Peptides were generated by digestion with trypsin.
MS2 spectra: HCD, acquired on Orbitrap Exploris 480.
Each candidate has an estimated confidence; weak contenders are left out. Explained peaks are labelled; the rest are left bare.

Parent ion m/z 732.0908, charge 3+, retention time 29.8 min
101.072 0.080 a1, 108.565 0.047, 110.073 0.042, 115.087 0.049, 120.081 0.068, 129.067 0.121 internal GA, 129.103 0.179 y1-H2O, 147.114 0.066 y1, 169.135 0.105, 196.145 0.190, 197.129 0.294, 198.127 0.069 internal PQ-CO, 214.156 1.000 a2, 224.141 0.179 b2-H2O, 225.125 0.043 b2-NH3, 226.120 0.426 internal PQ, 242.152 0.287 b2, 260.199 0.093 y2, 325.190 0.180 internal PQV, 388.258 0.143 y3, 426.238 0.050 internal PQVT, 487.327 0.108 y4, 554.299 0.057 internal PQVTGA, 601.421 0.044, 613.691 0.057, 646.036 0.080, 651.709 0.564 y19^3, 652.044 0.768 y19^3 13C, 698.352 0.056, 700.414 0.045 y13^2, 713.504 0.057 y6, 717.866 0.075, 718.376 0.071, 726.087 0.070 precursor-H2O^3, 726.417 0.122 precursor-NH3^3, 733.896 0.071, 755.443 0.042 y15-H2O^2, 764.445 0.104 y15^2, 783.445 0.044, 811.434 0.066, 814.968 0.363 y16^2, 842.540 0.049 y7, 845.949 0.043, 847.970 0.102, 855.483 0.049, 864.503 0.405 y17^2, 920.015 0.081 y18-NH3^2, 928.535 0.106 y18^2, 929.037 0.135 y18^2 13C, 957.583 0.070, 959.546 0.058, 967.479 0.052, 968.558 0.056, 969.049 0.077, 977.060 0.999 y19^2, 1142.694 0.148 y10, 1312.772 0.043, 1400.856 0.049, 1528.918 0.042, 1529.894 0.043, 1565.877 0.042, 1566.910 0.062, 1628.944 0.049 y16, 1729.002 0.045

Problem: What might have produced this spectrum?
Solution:
  QIPQVTGASGLGKDELLVQIK | 0.99